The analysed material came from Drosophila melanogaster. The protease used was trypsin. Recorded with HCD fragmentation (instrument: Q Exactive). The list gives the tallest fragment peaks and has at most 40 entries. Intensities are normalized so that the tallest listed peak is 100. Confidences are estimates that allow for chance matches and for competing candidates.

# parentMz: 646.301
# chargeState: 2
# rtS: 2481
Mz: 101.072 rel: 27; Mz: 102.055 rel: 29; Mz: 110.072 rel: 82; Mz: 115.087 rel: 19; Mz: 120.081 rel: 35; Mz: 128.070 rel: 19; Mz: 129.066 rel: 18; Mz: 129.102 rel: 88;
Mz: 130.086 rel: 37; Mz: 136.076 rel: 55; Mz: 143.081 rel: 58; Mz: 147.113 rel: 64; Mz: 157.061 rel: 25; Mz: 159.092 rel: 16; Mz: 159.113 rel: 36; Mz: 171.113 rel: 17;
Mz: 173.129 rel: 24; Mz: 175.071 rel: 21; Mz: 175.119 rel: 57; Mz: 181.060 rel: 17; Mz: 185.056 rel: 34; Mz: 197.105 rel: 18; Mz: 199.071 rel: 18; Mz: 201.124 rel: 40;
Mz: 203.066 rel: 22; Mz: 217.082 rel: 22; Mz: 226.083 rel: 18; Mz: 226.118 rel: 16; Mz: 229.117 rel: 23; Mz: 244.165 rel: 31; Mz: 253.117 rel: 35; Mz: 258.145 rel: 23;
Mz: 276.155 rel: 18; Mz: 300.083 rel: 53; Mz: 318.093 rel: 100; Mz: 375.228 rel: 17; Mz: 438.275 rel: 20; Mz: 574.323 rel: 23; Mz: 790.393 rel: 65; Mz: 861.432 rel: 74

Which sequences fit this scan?
N[+0.9840]SDLASEAQVEK (probable)

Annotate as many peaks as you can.
147.113: y1
276.155: y2
375.228: y3
574.323: y5
790.393: y7
861.432: y8
203.066: b2
318.093: b3
129.102: y1-H2O
130.086: y1-NH3
258.145: y2-H2O
185.056: b2-H2O
300.083: b3-H2O
175.071: a2
101.072: immonium Q
102.055: immonium E

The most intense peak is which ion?
The m/z 318.093 peak is b3, meaning the first 3 residues (NSD), charge 1+.

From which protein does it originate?
EG:100G10.1 protein (EG:100G10.1, O76861), residues 195 to 206.

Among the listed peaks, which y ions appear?
y1, y2, y3, y5, y7 and y8.